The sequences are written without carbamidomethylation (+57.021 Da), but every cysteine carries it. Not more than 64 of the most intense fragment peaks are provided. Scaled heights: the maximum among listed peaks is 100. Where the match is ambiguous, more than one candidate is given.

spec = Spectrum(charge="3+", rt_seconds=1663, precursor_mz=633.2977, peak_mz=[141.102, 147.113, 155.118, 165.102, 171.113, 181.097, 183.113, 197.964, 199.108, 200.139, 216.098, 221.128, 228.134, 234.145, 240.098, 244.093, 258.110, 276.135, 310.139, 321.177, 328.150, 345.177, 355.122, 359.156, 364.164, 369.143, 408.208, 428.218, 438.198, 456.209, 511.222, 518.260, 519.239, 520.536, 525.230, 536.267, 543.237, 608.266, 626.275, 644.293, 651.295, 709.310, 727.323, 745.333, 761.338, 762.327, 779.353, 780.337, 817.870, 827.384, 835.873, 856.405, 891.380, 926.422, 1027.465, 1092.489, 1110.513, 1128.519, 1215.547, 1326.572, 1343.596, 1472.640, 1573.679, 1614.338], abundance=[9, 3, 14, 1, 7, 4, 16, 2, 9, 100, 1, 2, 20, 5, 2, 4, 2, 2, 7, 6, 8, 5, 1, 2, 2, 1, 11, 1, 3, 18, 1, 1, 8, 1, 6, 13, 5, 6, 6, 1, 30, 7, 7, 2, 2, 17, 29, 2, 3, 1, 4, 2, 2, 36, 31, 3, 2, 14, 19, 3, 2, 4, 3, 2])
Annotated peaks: 147.11 y1 | 234.15 y2 | 321.18 y3 | 408.21 y4 | 536.27 y5 | 651.30 y6 | 779.35 y7 | 926.42 y8 | 1027.47 y9 | 1128.52 y10 | 1215.55 y11 | 1343.60 y12 | 1472.64 y13 | 835.87 y15++ | 228.13 b2 | 518.26 y5-H2O | 519.24 y5-NH3 | 761.34 y7-H2O | 762.33 y7-NH3 | 1110.51 y10-H2O | 1326.57 y12-NH3 | 200.14 a2 | 171.11 internal-PT-CO | 181.10 internal-PT-H2O | 199.11 internal-PT | 216.10 internal-QS | 240.10 internal-EQ-H2O | 244.09 internal-QD | 258.11 internal-EQ | 276.14 internal-FQ | 310.14 internal-PTE-H2O | 328.15 internal-PTE | 359.16 internal-TEQ | 456.21 internal-PTEQ | 543.24 internal-PTEQS
Sequence: NIPTEQSTTFQDQSSSK
Reliability: almost certain, 99%
Modified residues: none | Precursor mass error: +0.6 ppm | Explained intensity: 79% | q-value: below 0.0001 | Taxon: Sordaria macrospora | Residues the ladder does not order: N1-I2, P3-T4

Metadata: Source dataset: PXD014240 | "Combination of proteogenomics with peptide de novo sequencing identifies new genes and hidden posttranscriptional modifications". The biological material was derived from Sordaria macrospora. Sample details: strain: R19027 (wild type); genotype: wild type; genome: PRJNA391581; material: mycelium; time: 7 days; medium: BMM liquid medium; method: trypsin digestion, pH 8. Protein cleavage by trypsin.